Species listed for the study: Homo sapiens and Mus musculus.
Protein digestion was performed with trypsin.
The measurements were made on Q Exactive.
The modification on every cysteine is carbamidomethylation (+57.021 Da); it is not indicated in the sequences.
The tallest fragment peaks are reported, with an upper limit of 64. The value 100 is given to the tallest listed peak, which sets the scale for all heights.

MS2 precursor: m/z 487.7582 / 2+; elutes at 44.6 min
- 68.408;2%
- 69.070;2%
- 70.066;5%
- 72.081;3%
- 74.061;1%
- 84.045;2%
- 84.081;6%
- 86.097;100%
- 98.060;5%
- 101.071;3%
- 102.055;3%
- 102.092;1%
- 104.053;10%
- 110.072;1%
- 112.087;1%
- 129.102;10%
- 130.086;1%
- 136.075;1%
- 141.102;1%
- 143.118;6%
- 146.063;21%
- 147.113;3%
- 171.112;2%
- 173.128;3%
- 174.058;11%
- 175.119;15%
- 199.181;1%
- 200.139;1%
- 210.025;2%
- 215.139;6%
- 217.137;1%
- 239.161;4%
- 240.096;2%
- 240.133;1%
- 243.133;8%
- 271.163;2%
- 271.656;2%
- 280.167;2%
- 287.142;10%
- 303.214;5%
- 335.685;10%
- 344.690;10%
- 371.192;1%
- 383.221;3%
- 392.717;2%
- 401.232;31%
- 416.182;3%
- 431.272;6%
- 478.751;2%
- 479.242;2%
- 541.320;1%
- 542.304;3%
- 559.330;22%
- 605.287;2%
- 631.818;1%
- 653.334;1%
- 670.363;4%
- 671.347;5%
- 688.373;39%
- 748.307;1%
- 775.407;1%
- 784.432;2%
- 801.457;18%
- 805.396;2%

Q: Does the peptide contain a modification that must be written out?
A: Yes, report acetylation on the N-terminus.

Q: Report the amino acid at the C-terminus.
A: Arginine, i.e. R.

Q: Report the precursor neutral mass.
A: The m/z less the proton mass (1.00728), all multiplied by 2, is 973.502 Da.

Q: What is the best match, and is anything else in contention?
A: [Acetyl]-MIEQQKR
Estimated confidence: very strong
Alternatives: none

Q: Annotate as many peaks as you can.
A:
84.05 → Imm-E-H2O
84.08 → Imm-K-NH3
86.10 → Imm-L/I
101.07 → Imm-Q
102.06 → Imm-E
104.05 → Imm-M
112.09 → Imm-R-NH3
146.06 → a1
174.06 → b1
175.12 → y1
215.14 → int. IE-CO
243.13 → int. IE
271.66 → y4-NH3(2+)
280.17 → y4(2+)
287.14 → b2
303.21 → y2
335.69 → y5-H2O(2+)
344.69 → y5(2+)
371.19 → int. IEQ
392.72 → y6-NH3(2+)
401.23 → y6(2+)
416.18 → b3
431.27 → y3
478.75 → prec-H2O(2+)
479.24 → prec-NH3(2+)
541.32 → y4-H2O
542.30 → y4-NH3
559.33 → y4
670.36 → y5-H2O
671.35 → y5-NH3
688.37 → y5
784.43 → y6-NH3
801.46 → y6

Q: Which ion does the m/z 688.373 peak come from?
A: The peak at m/z 688.373 is y5: the last 5 residues (EQQKR), charge 1+.